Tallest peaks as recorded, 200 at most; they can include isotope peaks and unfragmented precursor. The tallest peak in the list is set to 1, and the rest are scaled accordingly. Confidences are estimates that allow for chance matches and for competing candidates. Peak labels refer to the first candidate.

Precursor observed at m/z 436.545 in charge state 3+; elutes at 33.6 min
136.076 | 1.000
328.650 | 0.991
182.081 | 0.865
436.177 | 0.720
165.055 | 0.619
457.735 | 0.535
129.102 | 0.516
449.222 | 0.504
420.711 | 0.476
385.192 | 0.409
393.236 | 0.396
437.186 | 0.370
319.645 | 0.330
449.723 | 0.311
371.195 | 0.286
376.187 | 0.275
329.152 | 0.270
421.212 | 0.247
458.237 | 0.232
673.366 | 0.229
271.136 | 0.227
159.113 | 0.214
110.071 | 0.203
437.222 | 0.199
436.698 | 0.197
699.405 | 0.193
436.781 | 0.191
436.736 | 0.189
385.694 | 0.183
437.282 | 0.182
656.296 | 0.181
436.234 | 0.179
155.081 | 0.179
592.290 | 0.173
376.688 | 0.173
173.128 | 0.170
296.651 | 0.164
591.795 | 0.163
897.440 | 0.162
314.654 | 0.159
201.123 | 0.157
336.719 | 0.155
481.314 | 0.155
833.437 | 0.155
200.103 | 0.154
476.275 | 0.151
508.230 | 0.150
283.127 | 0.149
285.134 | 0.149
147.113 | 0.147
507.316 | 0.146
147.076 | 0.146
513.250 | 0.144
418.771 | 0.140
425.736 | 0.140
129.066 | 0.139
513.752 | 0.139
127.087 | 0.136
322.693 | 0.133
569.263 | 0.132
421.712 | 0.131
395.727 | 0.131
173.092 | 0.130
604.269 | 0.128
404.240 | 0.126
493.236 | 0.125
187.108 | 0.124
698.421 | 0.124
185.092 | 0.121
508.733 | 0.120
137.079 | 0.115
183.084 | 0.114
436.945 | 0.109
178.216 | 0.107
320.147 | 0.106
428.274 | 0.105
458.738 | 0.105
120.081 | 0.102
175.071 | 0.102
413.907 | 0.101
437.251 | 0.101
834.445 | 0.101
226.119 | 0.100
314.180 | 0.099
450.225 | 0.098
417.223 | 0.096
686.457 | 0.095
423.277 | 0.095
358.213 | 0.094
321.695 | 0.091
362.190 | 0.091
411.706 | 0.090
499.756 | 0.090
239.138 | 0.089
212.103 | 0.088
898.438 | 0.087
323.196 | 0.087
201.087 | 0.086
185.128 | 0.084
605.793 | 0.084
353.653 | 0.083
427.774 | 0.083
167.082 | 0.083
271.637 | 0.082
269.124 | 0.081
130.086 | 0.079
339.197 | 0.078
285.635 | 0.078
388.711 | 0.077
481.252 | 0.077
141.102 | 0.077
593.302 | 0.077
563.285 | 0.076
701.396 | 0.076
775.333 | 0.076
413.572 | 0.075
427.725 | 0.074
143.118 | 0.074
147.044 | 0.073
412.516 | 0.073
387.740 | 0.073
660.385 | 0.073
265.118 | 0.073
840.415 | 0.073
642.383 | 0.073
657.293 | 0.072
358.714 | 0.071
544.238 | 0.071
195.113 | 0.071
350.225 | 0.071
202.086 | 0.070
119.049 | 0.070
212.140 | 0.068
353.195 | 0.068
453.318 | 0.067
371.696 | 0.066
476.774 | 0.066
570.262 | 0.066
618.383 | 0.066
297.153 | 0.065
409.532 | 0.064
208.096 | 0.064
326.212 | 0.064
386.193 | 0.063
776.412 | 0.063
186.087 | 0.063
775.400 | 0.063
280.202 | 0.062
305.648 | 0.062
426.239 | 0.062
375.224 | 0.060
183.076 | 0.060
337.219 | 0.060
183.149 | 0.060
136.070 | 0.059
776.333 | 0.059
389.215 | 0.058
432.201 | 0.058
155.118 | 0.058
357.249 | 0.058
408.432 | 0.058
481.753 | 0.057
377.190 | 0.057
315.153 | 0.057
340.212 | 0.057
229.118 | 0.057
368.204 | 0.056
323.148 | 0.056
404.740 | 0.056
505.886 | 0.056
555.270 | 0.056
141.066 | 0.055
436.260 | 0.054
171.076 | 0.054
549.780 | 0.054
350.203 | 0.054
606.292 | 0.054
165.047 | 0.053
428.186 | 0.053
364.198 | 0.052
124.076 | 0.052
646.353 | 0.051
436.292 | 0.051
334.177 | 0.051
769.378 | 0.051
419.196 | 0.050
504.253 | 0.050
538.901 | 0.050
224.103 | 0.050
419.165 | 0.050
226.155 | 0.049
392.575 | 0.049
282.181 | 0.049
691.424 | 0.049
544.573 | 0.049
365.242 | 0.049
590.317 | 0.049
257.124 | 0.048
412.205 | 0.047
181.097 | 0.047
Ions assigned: 136.076 (imm. Y), 328.650 (b5++), 182.081 (y1), 449.222 (b8++), 420.711 (b7++), 385.192 (b6++), 319.645 (b5-H2O++), 449.723 (b8++ isotope), 376.187 (b6-H2O++), 329.152 (b5++ isotope), 421.212 (b7++ isotope), 110.071 (imm. H), 385.694 (b6++ isotope), 656.296 (b5), 376.688 (b6-H2O++ isotope), 897.440 (b8), 833.437 (b8-CH4SO), 283.127 (y2), 285.134 (b4++), 513.250 (b9++), 513.752 (b9++ isotope), 569.263 (b4), 421.712 (b7++ 2nd isotope), 137.079 (imm. Y isotope), 183.084 (y1 isotope), 320.147 (b5-H2O++ isotope), 834.445 (b8-CH4SO isotope), 450.225 (b8++ 2nd isotope), 411.706 (b7-H2O++), 898.438 (b8 isotope), 285.635 (b4++ isotope), 265.118 (y2-H2O), 840.415 (b7), 570.262 (b4 isotope), 386.193 (b6++ 2nd isotope), 776.412 (b7-CH4SO), 432.201 (b3), 377.190 (b6-H2O++ 2nd isotope), 368.204 (b3-CH4SO), 769.378 (b6), 257.124 (internal AGQ), 412.205 (b7-H2O++ isotope)
Shortlist: {"RM(+15.99)QHSLAGQTY": 0.99}
PTMs: oxidation on M2 | Chemical formula: C54H86N18O18S | Monoisotopic mass: 1306.6088 Da | Matched intensity: 34% | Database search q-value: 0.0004 | Neutral mass: 1306.613 Da | Residues whose order the peaks leave open: R1-Q3

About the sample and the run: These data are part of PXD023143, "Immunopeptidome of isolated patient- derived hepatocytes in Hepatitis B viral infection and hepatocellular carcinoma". This one is from Homo sapiens. Sample details: extract: HLA-I bound peptides (immunoprecipitation). Proteolytic digestion was not part of the sample preparation. Precursors were fragmented using HCD; instrument: Orbitrap Fusion Lumos.